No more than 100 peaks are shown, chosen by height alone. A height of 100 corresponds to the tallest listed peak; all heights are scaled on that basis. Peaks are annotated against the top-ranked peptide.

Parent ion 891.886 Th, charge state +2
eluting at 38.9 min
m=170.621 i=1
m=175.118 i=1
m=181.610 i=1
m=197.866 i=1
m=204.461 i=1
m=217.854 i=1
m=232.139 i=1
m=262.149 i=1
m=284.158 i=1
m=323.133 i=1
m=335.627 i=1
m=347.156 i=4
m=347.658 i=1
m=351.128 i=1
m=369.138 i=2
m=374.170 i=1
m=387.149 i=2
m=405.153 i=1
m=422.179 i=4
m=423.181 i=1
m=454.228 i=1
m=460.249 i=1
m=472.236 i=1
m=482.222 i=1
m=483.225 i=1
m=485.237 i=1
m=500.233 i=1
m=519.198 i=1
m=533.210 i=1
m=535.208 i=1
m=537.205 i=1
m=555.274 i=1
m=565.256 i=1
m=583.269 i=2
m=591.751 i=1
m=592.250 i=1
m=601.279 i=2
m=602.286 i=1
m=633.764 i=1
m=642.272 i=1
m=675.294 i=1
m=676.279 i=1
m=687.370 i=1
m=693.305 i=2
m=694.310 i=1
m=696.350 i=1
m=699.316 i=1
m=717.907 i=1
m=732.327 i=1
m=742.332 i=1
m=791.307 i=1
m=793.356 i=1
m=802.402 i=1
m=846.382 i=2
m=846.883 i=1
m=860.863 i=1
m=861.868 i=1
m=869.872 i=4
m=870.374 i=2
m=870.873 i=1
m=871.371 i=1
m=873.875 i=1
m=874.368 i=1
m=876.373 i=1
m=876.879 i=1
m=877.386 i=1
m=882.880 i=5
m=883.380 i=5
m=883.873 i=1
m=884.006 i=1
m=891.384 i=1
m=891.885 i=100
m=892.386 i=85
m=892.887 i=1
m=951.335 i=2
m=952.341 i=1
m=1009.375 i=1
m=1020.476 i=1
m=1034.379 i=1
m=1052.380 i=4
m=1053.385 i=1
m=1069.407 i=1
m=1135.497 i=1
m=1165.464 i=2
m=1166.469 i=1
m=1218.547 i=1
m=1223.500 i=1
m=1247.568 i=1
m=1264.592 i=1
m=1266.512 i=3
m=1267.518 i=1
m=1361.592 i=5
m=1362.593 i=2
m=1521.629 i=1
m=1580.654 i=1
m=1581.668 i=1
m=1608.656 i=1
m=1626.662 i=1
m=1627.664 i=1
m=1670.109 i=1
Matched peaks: y1 at 175.118, y2 at 262.149, y3 at 422.179, y4 at 537.205, y5 at 693.305, y8 at 1069.407, y8²⁺ at 535.208, y9²⁺ at 591.751, y10²⁺ at 642.272, y12²⁺ at 742.332, b4 at 387.149, b5 at 500.233, b6 at 601.279, b12 at 1361.592, b13 at 1521.629, b14 at 1608.656, y3-NH3 at 405.153, y4-H2O at 519.198, y5-H2O at 675.294, y5-NH3 at 676.279, y6-NH3 at 791.307, y7-NH3 at 951.335, y8-NH3 at 1052.380, y9-NH3 at 1165.464, y10-NH3 at 1266.512, y10-NH3²⁺ at 633.764, b4-H2O at 369.138, b5-H2O at 482.222, b6-H2O at 583.269, b7-H2O at 696.350, a5 at 472.236, a14 at 1580.654, prec-H2O²⁺ at 882.880, prec²⁺ at 891.885, internal TC[Carbamidomethyl]DR at 533.210, y3+i at 423.181, b5-H2O+i at 483.225, y9²⁺+i at 592.250, b6+i at 602.286, y5+i at 694.310, prec-H2O²⁺+i at 883.380, prec²⁺+i at 892.386, prec²⁺+2i at 892.887, y7-NH3+i at 952.341, y8-NH3+i at 1053.385, y9-NH3+i at 1166.469, y10-NH3+i at 1267.518, b12+i at 1362.593, a14+i at 1581.668
Best hit: [Gln->pyro-Glu]-QSTSLTLTC[Carbamidomethyl]DRDC[Carbamidomethyl]SR 99%
Modified residues: cyclisation to pyroglutamate on the N-terminus, carbamidomethylation on C9 and carbamidomethylation on C13
Monoisotopic mass: 1781.7672 Da
Backbone bonds with an ion: 10 of 14
Protein match: Neutrophilic granule protein (Ngp, O08692)

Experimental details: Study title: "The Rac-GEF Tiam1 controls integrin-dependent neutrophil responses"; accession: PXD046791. This sample is of Mus musculus origin. Conditions of this sample: material: neutrophils; treatment: fMLP; bait GST-Rac1-G15A; extract: GST-Rac1-G15A pull-down, high-pH reversed-phase fractions. Cleaved with trypsin. Instrument = Orbitrap Fusion Lumos; fragmentation = HCD.